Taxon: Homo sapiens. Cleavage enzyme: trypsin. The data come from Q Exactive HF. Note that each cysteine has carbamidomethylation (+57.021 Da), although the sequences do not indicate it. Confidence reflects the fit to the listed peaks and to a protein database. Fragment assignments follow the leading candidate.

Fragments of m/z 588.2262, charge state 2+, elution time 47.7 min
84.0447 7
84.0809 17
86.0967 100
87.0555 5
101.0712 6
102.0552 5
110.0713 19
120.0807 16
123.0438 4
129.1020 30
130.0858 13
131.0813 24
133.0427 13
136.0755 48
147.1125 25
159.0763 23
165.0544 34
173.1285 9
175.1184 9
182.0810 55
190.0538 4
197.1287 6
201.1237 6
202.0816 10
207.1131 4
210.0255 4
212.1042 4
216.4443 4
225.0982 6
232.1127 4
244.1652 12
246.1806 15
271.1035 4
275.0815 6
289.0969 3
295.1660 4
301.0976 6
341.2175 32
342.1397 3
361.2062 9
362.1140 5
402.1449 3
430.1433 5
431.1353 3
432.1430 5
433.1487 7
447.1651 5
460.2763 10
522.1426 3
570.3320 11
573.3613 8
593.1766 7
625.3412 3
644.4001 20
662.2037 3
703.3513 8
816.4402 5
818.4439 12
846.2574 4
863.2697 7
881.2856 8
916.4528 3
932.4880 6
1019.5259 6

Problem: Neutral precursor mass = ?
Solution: M = (m/z − 1.00728) × 2 = 1174.438 Da.

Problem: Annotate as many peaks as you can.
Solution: y1 = 182.0810, y2 = 295.1660, b2 = 159.0763, b4 = 433.1487, b5 = 593.1766, b8 = 881.2856, b3-H2O = 301.0976, b6-H2O = 662.2037, b8-H2O = 863.2697, a2 = 131.0813, internal SCN = 362.1140, internal SCNC = 522.1426, imm(L/I) = 86.0967, imm(N) = 87.0555, imm(C(cam)) = 133.0427, imm(Y) = 136.0755

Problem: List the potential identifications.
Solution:
1. ASCNCSNSIY, confident, 99%

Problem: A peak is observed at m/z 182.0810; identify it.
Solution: The identity of the m/z 182.0810 peak is y1: the last residue (Y), charge 1+.

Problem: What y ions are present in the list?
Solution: y1 and y2.

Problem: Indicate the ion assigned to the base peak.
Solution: m/z 86.0967 is assigned as imm(L/I), that is, the immonium ion of leucine or isoleucine.